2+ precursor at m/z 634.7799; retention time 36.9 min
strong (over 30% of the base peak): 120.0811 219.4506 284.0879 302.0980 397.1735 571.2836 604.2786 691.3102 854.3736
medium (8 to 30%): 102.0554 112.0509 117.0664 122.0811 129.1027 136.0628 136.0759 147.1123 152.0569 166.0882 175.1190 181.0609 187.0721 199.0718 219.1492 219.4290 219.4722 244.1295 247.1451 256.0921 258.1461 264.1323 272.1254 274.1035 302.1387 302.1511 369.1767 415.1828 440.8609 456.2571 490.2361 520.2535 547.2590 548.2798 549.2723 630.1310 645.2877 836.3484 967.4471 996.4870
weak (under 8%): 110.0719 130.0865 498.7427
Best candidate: E[Carbamidomethyl]DIYSGGGGGGSR
Conf.: uncertain, 45%
Alternatives: [Carbamidomethyl]-EDIYSGGGGGGSR (outside chance, 35%); ED[Carbamidomethyl]IYSGGGGGGSR (outside chance, 10%)
Localization is not certain.
Species: Homo sapiens | Neutral mass: 1267.545 Da
Ion assignments (best match): immonium Y (136.0759), y1 (175.1190), a2 (274.1035), b2-H2O (284.0879), b2 (302.0980), b3-H2O (397.1735), b3 (415.1828), y6 (490.2361), y7 (547.2590), y8 (604.2786), y9 (691.3102), b8 (836.3484), y10 (854.3736)

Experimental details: This sample is of Homo sapiens origin. The sample: material: induced regulatory CD4+ T cells; treatment: UV crosslinking; extract: oligo-dT RNA interactome capture eluate, RNase treated. The sample was digested using trypsin. Instrument used: Q Exactive HF. Fragmentation used: HCD.